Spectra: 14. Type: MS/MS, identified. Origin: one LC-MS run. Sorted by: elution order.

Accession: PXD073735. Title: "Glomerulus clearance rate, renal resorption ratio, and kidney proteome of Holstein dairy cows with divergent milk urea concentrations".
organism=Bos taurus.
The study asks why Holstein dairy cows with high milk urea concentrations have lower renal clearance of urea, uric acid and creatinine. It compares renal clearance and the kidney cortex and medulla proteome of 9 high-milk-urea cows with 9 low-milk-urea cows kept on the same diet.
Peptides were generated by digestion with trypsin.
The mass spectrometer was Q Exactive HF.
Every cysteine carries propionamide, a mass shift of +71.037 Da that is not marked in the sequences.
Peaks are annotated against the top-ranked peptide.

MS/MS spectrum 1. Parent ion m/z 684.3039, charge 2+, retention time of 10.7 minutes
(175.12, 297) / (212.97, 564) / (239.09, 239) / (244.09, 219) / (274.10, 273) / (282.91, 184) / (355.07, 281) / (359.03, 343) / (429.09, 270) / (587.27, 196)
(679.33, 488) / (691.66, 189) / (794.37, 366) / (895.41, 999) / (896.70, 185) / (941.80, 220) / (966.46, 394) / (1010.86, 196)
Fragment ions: {"y(1)": 175.12, "y(7)": 679.33, "y(8)": 794.37, "y(9)": 895.41, "y(10)": 966.46, "b(3)": 274.10, "internal DQ": 244.09}
Proposed sequence: TGDQATDSSSGSVR
ID confidence: fairly confident, 90%
Not ruled out: none
Calculated monoisotopic mass: 1366.5961 Da | Precursor error: -2.1 ppm | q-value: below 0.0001 | Taxon: Bos taurus | Precursor neutral mass: 1366.593 Da

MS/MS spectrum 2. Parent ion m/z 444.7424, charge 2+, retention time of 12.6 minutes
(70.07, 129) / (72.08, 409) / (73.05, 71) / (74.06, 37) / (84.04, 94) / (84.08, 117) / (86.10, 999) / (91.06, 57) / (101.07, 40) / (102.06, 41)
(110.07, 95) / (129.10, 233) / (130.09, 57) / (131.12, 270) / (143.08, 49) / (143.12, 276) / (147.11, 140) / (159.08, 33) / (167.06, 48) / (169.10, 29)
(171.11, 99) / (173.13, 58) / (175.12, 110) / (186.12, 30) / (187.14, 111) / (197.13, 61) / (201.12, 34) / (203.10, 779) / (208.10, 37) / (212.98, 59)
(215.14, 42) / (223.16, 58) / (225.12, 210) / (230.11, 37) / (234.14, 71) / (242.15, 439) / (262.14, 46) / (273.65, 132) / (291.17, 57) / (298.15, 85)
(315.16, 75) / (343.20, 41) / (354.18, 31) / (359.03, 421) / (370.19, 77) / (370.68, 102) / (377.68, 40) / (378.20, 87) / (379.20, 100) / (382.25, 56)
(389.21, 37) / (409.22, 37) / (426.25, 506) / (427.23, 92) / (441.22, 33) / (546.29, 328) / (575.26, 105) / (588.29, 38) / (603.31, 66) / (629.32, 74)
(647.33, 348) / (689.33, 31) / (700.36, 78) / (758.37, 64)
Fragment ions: {"y(1)": 147.11, "y(2)": 234.14, "y(3)": 291.17, "y(4)": 378.20, "y(5)(2+)": 225.12, "y(6)": 546.29, "y(6)(2+)": 273.65, "y(7)": 647.33, "b(2)": 242.15, "b(3)": 343.20, "y(1)-H2O": 129.10, "y(1)-NH3": 130.09, "y(7)-H2O": 629.32, "y(7)-H2O(2+)": 315.16, "y(8)-NH3": 758.37, "y(8)-H2O(2+)": 379.20, "imm P": 70.07, "imm T": 74.06, "imm Q-NH3": 84.04, "imm K-NH3": 84.08, "imm L/I": 86.10, "imm Q": 101.07}
Proposed sequence: LQTPASGSK
ID confidence: confident, 99%
Not ruled out: none
Calculated monoisotopic mass: 887.4712 Da | Precursor error: -1.1 ppm | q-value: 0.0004 | Precursor neutral mass: 887.470 Da

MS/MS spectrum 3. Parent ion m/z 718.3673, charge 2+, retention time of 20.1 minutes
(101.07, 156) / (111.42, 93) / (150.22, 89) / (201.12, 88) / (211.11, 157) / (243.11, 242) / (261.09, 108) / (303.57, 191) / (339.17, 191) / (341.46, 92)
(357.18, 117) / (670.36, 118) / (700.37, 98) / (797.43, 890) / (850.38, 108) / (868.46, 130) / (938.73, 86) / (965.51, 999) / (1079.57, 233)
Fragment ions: {"y(6)": 700.37, "y(7)": 797.43, "y(8)": 868.46, "y(9)": 965.51, "y(10)": 1079.57, "b(3)": 357.18, "b(2)-H2O": 211.11, "b(3)-H2O": 339.17, "a(2)": 201.12, "internal QN": 243.11, "imm Q": 101.07}
Proposed sequence: EVQNPAPTQRPAQ
ID confidence: fairly confident, 90%
Not ruled out: none
Calculated monoisotopic mass: 1434.7215 Da | Precursor error: -1.0 ppm | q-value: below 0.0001 | Taxon: Bos taurus | Precursor neutral mass: 1434.720 Da

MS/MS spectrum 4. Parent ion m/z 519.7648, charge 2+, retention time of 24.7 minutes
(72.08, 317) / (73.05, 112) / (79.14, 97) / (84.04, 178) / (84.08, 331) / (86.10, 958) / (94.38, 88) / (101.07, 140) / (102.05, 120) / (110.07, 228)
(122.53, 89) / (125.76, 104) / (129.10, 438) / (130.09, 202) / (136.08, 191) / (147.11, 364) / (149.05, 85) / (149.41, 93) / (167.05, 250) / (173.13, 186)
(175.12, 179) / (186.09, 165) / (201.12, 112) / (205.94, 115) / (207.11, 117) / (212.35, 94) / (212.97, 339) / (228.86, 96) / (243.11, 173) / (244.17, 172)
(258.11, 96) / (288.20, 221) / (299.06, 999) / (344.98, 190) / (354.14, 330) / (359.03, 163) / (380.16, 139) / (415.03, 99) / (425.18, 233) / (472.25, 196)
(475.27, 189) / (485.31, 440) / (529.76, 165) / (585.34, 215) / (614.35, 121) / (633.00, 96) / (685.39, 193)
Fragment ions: {"y(1)": 147.11, "y(4)": 485.31, "y(5)": 614.35, "y(6)": 685.39, "b(4)": 354.14, "b(5)": 425.18, "y(1)-H2O": 129.10, "y(1)-NH3": 130.09, "a(1)": 84.04, "internal GGQ": 243.11, "imm K-NH3": 84.08, "imm L/I": 86.10, "imm Q": 101.07, "imm E": 102.05}
Proposed sequence: [-17.0265]-QGGQAEPLQK
ID confidence: fairly confident, 90%
Not ruled out: none
Calculated monoisotopic mass: 1037.5142 Da | Precursor error: +0.8 ppm | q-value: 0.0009 | Taxon: Bos taurus | Precursor neutral mass: 1037.515 Da

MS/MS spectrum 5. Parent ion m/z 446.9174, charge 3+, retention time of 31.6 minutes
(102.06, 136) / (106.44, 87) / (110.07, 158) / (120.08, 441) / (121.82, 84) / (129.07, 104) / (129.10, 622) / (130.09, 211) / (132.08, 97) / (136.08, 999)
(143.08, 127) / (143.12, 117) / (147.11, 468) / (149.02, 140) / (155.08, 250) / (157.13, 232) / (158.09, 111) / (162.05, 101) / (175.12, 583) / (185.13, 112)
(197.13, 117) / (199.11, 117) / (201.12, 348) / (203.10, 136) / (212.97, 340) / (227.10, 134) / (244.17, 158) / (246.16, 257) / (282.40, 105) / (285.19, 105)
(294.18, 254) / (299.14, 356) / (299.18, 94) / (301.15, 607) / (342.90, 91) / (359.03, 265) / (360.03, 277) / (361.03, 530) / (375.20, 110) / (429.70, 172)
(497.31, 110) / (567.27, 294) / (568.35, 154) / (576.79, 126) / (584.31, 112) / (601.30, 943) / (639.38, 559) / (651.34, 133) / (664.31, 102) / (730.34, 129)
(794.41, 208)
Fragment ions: {"y(1)": 175.12, "y(2)": 246.16, "y(3)": 375.20, "y(5)": 601.30, "y(5)(2+)": 301.15, "b(3)": 285.19, "b(6)": 568.35, "b(7)": 639.38, "y(1)-NH3": 158.09, "imm E": 102.06}
Proposed sequence: KGVPSVAVPEEAR
ID confidence: confident, 99%
Not ruled out: none
Calculated monoisotopic mass: 1337.7303 Da | Precursor error: +0.0 ppm | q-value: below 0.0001 | Taxon: Bos taurus | Precursor neutral mass: 1337.730 Da

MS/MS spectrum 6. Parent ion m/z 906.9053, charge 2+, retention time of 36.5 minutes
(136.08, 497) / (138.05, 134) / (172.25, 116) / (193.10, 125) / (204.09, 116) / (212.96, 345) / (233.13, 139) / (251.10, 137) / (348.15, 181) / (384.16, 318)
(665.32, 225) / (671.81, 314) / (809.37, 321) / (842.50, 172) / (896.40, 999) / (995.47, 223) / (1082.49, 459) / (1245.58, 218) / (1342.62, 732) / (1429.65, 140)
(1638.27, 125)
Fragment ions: {"y(7)": 665.32, "y(9)": 809.37, "y(10)": 896.40, "y(11)": 995.47, "y(12)": 1082.49, "y(13)": 1245.58, "y(14)": 1342.62, "y(14)(2+)": 671.81, "y(15)": 1429.65, "b(3)": 384.16, "a(2)": 193.10, "internal YS": 251.10, "internal YSP": 348.15, "imm Y": 136.08}
Proposed sequence: GYYSPYSVSGSGSTTGSR
ID confidence: fairly confident, 90%
Not ruled out: none
Calculated monoisotopic mass: 1811.7962 Da | Precursor error: -0.1 ppm | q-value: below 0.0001 | Taxon: Bos taurus | Precursor neutral mass: 1811.796 Da

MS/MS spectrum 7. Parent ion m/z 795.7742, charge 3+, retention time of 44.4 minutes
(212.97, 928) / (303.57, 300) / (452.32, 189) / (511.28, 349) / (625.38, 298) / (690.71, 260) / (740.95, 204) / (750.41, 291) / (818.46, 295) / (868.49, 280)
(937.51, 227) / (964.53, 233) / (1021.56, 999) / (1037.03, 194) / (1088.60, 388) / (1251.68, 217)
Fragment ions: {"y(5)": 625.38, "y(8)": 964.53, "y(9)": 1021.56, "y(9)(2+)": 511.28, "y(14)(2+)": 818.46, "y(18)(3+)": 690.71, "b(7)": 750.41, "b(10)": 1088.60, "b(11)": 1251.68}
Proposed sequence: ITTPTHVPLQYIGPNQPQKPR
ID confidence: fairly confident, 90%
Not ruled out: none
Calculated monoisotopic mass: 2384.2965 Da | Precursor error: +1.8 ppm | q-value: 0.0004 | Taxon: Bos taurus | Precursor neutral mass: 2384.301 Da

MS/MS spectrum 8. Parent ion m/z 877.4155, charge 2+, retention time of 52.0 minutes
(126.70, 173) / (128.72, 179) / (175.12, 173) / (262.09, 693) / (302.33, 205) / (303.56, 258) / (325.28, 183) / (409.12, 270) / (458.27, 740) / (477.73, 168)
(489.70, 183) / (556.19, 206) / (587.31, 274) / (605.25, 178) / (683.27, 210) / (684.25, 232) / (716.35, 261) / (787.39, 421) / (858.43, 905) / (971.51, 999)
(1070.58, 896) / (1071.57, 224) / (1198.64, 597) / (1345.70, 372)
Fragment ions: {"y(1)": 175.12, "y(4)": 458.27, "y(5)": 587.31, "y(6)": 716.35, "y(7)": 787.39, "y(8)": 858.43, "y(9)": 971.51, "y(10)": 1070.58, "y(11)": 1198.64, "y(12)": 1345.70, "b(2)": 262.09, "b(3)": 409.12, "b(4)": 556.19, "b(5)": 684.25}
Proposed sequence: NM[+15.9949]M[+15.9949]FQVLAAEEPSVR
ID confidence: confident, 99%
Not ruled out: none
Calculated monoisotopic mass: 1752.8175 Da | Precursor error: -0.6 ppm | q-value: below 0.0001 | Taxon: Bos taurus | Precursor neutral mass: 1752.816 Da

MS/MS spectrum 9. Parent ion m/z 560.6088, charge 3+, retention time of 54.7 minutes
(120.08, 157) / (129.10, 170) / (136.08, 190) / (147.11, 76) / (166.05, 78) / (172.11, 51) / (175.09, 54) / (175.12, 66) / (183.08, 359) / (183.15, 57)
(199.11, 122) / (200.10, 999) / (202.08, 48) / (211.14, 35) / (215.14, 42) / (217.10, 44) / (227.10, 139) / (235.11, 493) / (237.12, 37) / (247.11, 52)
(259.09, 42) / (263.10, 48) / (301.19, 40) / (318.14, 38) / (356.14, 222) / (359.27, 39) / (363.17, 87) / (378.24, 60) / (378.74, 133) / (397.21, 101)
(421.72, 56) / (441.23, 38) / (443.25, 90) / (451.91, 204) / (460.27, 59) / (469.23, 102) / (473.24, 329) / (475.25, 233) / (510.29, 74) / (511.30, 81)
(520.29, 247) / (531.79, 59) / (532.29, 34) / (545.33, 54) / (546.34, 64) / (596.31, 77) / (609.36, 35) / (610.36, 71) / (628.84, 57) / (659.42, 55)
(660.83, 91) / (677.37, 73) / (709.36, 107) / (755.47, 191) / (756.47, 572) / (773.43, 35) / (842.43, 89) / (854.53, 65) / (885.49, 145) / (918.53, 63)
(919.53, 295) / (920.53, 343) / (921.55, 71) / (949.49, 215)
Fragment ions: {"y(1)": 175.12, "y(4)": 520.29, "y(8)": 949.49, "y(8)(2+)": 475.25, "y(9)(2+)": 531.79, "y(10)(2+)": 596.31, "y(11)(2+)": 660.83, "y(12)(2+)": 709.36, "y(12)(3+)": 473.24, "b(2)": 263.10, "y(8)-CH4SO": 885.49, "y(8)-CH4SO(2+)": 443.25, "y(11)-CH4SO(2+)": 628.84, "y(12)-CH4SO(2+)": 677.37, "a(2)": 235.11, "internal PEE": 356.14, "internal ELPG": 397.21, "internal PEEL": 469.23, "imm F": 120.08}
Proposed sequence: DFPEELPGM[+15.9949]KPFTR
ID confidence: confident, 99%
Not ruled out: none
Calculated monoisotopic mass: 1678.8025 Da | Precursor error: +1.2 ppm | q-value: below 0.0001 | Taxon: Bos taurus | Precursor neutral mass: 1678.805 Da
Another precursor seems to contribute: AQYPIADLVK, 2+, precursor 559.32. Ions: y(1) 147.11, b(2) 200.10, y(3) 359.27, b(3) 363.17, y(5) 545.33, y(7) 755.47, y(8) 918.53

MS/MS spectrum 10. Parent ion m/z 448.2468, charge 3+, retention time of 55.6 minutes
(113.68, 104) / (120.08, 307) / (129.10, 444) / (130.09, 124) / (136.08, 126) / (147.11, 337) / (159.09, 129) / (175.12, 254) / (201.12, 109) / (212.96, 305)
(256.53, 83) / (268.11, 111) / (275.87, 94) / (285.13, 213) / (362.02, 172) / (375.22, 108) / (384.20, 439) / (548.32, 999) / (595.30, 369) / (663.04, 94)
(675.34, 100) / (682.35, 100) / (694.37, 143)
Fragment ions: {"y(1)": 175.12, "y(4)": 548.32, "b(2)": 285.13, "b(3)": 384.20, "b(5)": 595.30, "b(6)": 694.37, "internal VT": 201.12, "imm F": 120.08, "imm Y": 136.08}
Proposed sequence: FHVPNVTPYIR
ID confidence: confident, 99%
Not ruled out: none
Calculated monoisotopic mass: 1341.7194 Da | Precursor error: -0.6 ppm | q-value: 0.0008 | Taxon: Bos taurus | Precursor neutral mass: 1341.719 Da

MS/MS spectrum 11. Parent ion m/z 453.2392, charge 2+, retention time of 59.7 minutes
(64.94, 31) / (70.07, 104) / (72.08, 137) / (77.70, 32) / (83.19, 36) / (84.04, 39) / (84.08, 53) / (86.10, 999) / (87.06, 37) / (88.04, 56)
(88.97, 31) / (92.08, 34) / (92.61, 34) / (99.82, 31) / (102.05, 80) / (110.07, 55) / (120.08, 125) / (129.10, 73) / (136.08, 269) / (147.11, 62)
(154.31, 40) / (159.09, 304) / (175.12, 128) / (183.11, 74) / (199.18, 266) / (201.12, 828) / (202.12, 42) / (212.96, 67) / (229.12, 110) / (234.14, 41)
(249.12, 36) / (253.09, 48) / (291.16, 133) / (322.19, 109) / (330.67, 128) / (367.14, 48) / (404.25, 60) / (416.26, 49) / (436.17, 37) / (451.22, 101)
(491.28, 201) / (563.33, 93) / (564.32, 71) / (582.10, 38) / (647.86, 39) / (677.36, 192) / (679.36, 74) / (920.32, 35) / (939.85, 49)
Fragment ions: {"y(1)": 147.11, "y(2)": 234.14, "y(3)": 291.16, "y(4)": 404.25, "y(5)": 491.28, "y(6)": 677.36, "b(2)": 229.12, "y(1)-H2O": 129.10, "y(6)-NH3(2+)": 330.67, "a(1)": 88.04, "a(2)": 201.12, "imm K-NH3": 84.08, "imm L/I": 86.10, "imm W": 159.09}
Proposed sequence: DLWSLGSK
ID confidence: confident, 99%
Not ruled out: none
Calculated monoisotopic mass: 904.4654 Da | Precursor error: -1.7 ppm | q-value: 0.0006 | Taxon: Bos taurus | Precursor neutral mass: 904.464 Da

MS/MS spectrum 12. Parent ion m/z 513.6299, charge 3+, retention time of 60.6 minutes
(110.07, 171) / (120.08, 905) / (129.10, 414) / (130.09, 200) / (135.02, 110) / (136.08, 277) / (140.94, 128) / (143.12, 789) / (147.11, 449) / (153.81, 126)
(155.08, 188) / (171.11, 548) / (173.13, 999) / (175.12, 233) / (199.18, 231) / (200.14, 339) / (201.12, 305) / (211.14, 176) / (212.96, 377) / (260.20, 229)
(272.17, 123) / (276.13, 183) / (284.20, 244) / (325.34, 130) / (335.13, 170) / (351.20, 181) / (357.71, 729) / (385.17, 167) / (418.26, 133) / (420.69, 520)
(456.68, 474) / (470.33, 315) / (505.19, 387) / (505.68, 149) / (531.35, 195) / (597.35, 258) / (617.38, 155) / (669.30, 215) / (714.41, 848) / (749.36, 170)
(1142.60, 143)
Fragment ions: {"y(1)": 147.11, "y(7)": 714.41, "y(7)(2+)": 357.71, "y(11)": 1142.60, "b(2)": 171.11, "b(3)": 284.20, "y(1)-H2O": 129.10, "y(1)-NH3": 130.09, "a(2)": 143.12}
Proposed sequence: AVLLAEVEPGLTAQK
ID confidence: fairly confident, 90%
Not ruled out: none
Calculated monoisotopic mass: 1537.8716 Da | Precursor error: -2.4 ppm | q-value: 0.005 | Taxon: Bos taurus | Precursor neutral mass: 1537.868 Da

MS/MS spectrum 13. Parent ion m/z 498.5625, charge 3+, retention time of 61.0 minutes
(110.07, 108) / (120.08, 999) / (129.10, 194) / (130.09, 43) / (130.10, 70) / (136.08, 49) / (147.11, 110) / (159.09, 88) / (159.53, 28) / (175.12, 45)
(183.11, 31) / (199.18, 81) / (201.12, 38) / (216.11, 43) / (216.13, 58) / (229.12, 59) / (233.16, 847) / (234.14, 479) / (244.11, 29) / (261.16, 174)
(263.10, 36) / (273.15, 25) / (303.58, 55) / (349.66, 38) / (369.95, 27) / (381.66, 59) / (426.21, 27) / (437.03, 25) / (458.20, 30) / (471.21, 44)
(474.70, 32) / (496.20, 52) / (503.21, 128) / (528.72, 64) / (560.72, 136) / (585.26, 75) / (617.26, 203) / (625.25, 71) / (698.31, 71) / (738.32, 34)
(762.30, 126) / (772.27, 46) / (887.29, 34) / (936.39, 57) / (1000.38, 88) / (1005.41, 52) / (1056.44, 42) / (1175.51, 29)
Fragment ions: {"y(1)": 147.11, "y(2)": 234.14, "y(4)": 496.20, "y(5)": 625.25, "y(6)": 762.30, "y(6)(2+)": 381.66, "y(7)(2+)": 474.70, "y(8)": 1005.41, "y(8)(2+)": 503.21, "y(9)(2+)": 560.72, "y(10)(2+)": 617.26, "b(2)": 261.16, "y(1)-H2O": 129.10, "y(1)-NH3": 130.09, "y(2)-H2O": 216.13, "y(6)-CH4SO": 698.31, "y(6)-CH4SO(2+)": 349.66, "y(8)-CH4SO(2+)": 471.21, "y(9)-CH4SO": 1056.44, "y(9)-CH4SO(2+)": 528.72, "y(10)-CH4SO(2+)": 585.26, "b(7)-H2O(2+)": 426.21, "a(2)": 233.16, "internal LD-CO": 201.12, "internal GW-CO": 216.11, "internal LD": 229.12, "internal GW": 244.11, "imm H": 110.07, "imm F": 120.08, "imm W": 159.09}
Proposed sequence: FILDGWHEM[+15.9949]DSK
ID confidence: confident, 99%
Not ruled out: none
Calculated monoisotopic mass: 1492.6657 Da | Precursor error: +0.0 ppm | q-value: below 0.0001 | Precursor neutral mass: 1492.666 Da

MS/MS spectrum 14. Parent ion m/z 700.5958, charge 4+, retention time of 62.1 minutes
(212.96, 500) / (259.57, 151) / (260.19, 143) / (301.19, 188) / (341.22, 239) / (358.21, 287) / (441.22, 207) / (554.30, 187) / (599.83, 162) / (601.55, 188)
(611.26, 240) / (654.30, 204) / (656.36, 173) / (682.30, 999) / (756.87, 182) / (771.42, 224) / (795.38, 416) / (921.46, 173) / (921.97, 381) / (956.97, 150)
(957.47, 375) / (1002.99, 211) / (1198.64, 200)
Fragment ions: {"y(3)": 301.19, "y(4)": 358.21, "y(12)": 1198.64, "y(12)(2+)": 599.83, "y(13)(2+)": 656.36, "y(15)(2+)": 771.42, "y(18)(2+)": 921.46, "y(19)(2+)": 1002.99, "b(5)": 611.26, "b(6)": 682.30, "b(7)": 795.38, "y(6)-NH3": 554.30, "a(6)": 654.30}
Proposed sequence: HIDCAAIYGNETEIGEALKENVGPGK
ID confidence: fairly confident, 90%
Not ruled out: none
Calculated monoisotopic mass: 2798.3545 Da | Precursor error: -0.1 ppm | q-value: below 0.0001 | Taxon: Bos taurus | Precursor neutral mass: 2798.354 Da